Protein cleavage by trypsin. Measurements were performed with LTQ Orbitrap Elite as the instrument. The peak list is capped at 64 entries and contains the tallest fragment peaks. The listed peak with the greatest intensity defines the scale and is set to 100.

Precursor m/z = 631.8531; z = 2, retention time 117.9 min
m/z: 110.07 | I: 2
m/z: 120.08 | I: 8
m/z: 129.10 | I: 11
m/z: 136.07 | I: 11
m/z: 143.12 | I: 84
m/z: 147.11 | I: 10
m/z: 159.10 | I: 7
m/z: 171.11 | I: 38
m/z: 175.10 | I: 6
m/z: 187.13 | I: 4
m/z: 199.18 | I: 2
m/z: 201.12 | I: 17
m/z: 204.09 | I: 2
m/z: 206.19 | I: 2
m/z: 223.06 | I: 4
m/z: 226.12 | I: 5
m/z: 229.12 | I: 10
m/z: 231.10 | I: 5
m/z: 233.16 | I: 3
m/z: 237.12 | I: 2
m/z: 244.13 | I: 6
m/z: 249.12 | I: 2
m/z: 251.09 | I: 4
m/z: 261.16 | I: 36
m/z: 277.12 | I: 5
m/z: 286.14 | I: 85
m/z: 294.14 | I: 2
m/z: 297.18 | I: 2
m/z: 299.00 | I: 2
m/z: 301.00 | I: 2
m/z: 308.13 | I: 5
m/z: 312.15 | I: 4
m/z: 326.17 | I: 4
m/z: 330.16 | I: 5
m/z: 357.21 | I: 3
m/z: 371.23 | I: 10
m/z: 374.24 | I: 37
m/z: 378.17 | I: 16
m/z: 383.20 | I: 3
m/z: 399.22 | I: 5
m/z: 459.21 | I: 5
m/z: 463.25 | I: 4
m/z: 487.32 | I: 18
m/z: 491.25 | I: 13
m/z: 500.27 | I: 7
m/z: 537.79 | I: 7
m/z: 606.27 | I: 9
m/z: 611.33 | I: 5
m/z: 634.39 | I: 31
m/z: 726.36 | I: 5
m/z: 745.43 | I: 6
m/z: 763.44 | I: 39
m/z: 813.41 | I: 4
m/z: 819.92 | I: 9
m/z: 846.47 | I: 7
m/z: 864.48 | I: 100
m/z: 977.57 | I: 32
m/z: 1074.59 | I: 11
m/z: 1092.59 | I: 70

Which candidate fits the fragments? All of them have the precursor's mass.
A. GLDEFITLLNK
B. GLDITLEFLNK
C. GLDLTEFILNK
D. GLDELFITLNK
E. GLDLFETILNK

Option C. In terms of matched b and y ions, the counts are 8 for A, 11 for B, 13 for C, 7 for D and 10 for E.

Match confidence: secure, 99%
Ion assignments:
y1: 147.11
y2: 261.16
y3: 374.24
y4: 487.32
y5: 634.39
y6: 763.44
y7: 864.48
y8: 977.57
y9: 1092.59
b2: 171.11
b3: 286.14
b4: 399.22
b5: 500.27
y1-H2O: 129.10
y2-NH3: 244.13
y3-NH3: 357.21
y6-H2O: 745.43
y7-H2O: 846.47
y9-H2O: 1074.59
y9-H2O++: 537.79
a2: 143.12
a4: 371.23
internal LD-CO: 201.12
internal LD: 229.12
internal TE: 231.10
internal EF-CO: 249.12
internal EF: 277.12
internal DLT-H2O: 312.15
internal DLT: 330.16
internal TEF: 378.17
internal DLTE: 459.21
internal LTEF: 491.25
immonium F: 120.08